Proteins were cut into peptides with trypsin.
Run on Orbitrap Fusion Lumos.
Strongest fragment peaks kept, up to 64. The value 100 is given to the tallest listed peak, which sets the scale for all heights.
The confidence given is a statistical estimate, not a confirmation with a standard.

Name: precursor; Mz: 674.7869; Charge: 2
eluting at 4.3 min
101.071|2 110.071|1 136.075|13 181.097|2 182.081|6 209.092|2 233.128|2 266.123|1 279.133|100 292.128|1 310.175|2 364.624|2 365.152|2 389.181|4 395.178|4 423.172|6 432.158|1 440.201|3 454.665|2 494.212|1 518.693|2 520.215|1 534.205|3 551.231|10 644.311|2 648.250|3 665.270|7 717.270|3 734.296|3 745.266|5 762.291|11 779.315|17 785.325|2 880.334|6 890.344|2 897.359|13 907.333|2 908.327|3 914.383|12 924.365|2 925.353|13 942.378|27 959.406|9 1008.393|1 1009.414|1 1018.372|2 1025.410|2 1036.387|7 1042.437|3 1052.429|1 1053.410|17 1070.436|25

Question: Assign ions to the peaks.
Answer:
- imm. Q, 101.071
- imm. H, 110.071
- imm. Y, 136.075
- y1, 182.081
- int. HQ, 266.123
- y2, 279.133
- int. YQ, 292.128
- y3-H2O, 389.181
- a5, 395.178
- b5, 423.172
- int. NHQN, 494.212
- int. QNNY, 520.215
- b6-NH3, 534.205
- b6, 551.231
- b7-NH3, 648.250
- b7, 665.270
- b8-NH3, 762.291
- b8, 779.315
- a9, 914.383
- b9-H2O, 924.365
- b9-NH3, 925.353
- b9, 942.378
- a10, 1042.437
- b10-H2O, 1052.429
- b10-NH3, 1053.410
- b10, 1070.436

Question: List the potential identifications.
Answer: GGGNHQNNYQPY, very high

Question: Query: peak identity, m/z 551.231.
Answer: The annotation at m/z 551.231 is b6, which stands for the first 6 residues (GGGNHQ), charge 1+.

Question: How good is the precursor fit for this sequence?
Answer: The error is 0.0 ppm relative to the theoretical m/z of 674.7869.